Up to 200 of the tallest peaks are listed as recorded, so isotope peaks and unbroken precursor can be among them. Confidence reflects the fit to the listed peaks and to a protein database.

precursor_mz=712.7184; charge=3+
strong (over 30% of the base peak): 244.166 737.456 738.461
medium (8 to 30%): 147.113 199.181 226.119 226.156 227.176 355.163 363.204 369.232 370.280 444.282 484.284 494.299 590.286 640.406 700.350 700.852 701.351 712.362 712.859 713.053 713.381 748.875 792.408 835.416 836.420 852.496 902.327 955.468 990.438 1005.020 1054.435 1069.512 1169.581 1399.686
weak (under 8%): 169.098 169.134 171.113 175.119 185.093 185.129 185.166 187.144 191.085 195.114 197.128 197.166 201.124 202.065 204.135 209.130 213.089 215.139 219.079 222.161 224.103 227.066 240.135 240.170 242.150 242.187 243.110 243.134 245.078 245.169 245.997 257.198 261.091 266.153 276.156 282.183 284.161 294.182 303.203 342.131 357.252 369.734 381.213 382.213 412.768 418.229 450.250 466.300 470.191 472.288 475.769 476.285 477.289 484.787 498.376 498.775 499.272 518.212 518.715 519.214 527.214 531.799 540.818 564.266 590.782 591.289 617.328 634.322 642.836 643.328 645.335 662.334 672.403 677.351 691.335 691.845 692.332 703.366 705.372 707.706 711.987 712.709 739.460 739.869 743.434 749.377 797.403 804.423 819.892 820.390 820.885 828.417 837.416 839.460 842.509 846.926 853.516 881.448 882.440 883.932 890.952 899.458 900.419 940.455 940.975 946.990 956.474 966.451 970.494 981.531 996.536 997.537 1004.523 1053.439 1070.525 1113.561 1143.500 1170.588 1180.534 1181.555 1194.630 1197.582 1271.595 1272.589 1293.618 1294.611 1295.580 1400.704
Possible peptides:
1. KKLKPQEN[Deamidated]GMEDPPVSLPK: 0.80
2. KKLKPQ[Deamidated]ENGMEDPPVSLPK: 0.20
These differ only in where the modification sits.
Protein's organism: Mus musculus
Precursor neutral mass: 2135.133 Da
Assignments for the first candidate: 147.113 = y1, 244.166 = y2, 357.252 = y3, 444.282 = y4, 640.406 = y6, 737.456 = y7, 369.232 = y7^2, 852.496 = y8, 981.531 = y9, 1169.581 = y11, 819.892 = y15^2, 883.932 = y16^2, 1004.523 = y18^2, 257.198 = b2, 370.280 = b3, 498.376 = b4, 484.284 = b8^2, 642.836 = b11^2, 1399.686 = b12, 700.350 = b12^2, 748.875 = b13^2, 797.403 = b14^2, 846.926 = b15^2, 946.990 = b17^2, 226.156 = y2-H2O, 418.229 = y8-NH3^2, 240.170 = b2-NH3, 475.769 = b8-NH3^2, 634.322 = b11-NH3^2, 691.335 = b12-H2O^2, 691.845 = b12-NH3^2, 739.869 = b13-H2O^2, 881.448 = b16-H2O^2, 169.134 = internal-PV-CO, 185.093 = internal-DP-CO, 195.114 = internal-PP, 197.128 = internal-PV, 201.124 = internal-SL, 213.089 = internal-DP, 226.119 = internal-PQ, 227.066 = internal-EN[Deamidated]-H2O, 242.187 = internal-KL, 245.078 = internal-EN[Deamidated], 261.091 = internal-ME, 266.153 = internal-PVS-H2O, 284.161 = internal-PVS, 294.182 = internal-PPV, 342.131 = internal-EDP, 355.163 = internal-PQE, 381.213 = internal-PPVS, 470.191 = internal-PQEN[Deamidated], 494.299 = internal-PPVSL, 527.214 = internal-PQEN[Deamidated]G, 245.169 = y2+i, 369.734 = y7^2+i, 382.213 = internal-PPVS+i, 484.787 = b8^2+i, 700.852 = b12^2+i, 701.351 = b12^2+2i, 738.461 = y7+i, 739.460 = y7+2i, 749.377 = b13^2+i, 820.390 = y15^2+i, 820.885 = y15^2+2i, 1005.020 = y18^2+i, 1170.588 = y11+i

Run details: The sample under study is from Mus musculus. Sample details: strain: C2C12; material: myoblast cell protein extract; treatment: biotinylated lnc-GD2H RNA pulldown; extract: streptavidin RNA pulldown, excised gel band. Proteolytic enzyme: trypsin. Instrument of acquisition: Q Exactive.